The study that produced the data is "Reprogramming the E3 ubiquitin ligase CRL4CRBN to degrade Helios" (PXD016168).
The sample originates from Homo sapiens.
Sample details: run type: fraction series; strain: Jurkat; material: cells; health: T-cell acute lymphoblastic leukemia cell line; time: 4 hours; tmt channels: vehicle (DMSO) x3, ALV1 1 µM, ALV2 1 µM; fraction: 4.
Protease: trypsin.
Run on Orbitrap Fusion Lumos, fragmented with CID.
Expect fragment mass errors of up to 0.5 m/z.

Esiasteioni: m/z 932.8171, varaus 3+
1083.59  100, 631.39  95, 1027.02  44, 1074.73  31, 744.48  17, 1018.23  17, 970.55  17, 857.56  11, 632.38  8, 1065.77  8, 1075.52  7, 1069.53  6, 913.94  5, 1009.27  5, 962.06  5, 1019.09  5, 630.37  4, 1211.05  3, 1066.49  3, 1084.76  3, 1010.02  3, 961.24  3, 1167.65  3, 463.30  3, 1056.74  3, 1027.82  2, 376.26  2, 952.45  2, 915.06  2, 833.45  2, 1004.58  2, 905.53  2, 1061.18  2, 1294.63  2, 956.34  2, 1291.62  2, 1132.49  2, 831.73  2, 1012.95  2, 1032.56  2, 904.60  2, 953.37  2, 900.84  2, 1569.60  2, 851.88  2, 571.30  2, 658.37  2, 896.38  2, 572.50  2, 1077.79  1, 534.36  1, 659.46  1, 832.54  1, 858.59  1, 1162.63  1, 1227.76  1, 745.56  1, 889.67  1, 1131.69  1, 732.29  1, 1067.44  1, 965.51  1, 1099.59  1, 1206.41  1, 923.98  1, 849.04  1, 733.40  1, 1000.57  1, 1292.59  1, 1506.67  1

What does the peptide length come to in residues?
Number of residues: 24.

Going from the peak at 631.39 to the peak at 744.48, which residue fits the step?
Subtraction gives 113.09, which matches the residue mass of leucine or isoleucine (L/I) (113.08).

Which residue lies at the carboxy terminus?
Lysine (K)

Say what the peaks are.
- 376.26: y1
- 463.30: y2
- 631.39: y4
- 744.48: y5
- 857.56: y6
- 952.45: b9
- 1027.02: b19^2+
- 1083.59: b20^2+
- 1167.65: b22^2+
- 1211.05: b23^2+
- 1018.23: b19-H2O^2+
- 1074.73: b20-H2O^2+
- 970.55: y7 or b18^2+
- 632.38: y4 M+1
- 745.56: y5 M+1
- 858.59: y6 M+1
- 953.37: b9 M+1

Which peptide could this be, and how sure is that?
* NGPGFHNDIDSNSTIQEILIPASK(tmt) | firm

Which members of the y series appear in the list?
y1, y2, y4, y5 and y6.

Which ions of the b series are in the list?
b9, b19, b20, b22 and b23.

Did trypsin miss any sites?
None.

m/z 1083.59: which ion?
The peak at m/z 1083.59 comes from b20^2+, that is, the first 20 residues (NGPGFHNDIDSNSTIQEILI), charge 2+.